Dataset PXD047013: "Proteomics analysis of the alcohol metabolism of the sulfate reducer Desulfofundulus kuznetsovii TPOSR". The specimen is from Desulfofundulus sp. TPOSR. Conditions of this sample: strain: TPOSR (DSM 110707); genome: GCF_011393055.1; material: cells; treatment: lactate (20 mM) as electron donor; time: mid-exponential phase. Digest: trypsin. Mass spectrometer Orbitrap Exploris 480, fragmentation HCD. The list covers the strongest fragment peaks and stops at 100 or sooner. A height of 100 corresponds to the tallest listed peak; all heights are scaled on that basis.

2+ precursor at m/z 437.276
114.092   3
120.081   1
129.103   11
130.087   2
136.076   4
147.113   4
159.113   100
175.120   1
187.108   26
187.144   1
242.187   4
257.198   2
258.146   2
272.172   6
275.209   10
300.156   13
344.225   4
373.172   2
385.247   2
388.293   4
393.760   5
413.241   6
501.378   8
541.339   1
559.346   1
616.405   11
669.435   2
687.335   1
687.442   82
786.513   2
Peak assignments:
m/z 129.103: y1-H2O
m/z 130.087: y1-NH3
m/z 147.113: y1
m/z 159.113: a2
m/z 187.108: b2
m/z 242.187: internal-LK
m/z 257.198: y2-H2O
m/z 258.146: b3
m/z 275.209: y2
m/z 300.156: internal-AVE
m/z 344.225: y6 2+
m/z 388.293: y3
m/z 413.241: internal-AVEL
m/z 616.405: y5
m/z 669.435: y6-H2O
m/z 687.442: y6
Peptide: VSAVELKK (confidence 0.60); alternatively SVAVELKK (confidence 0.35)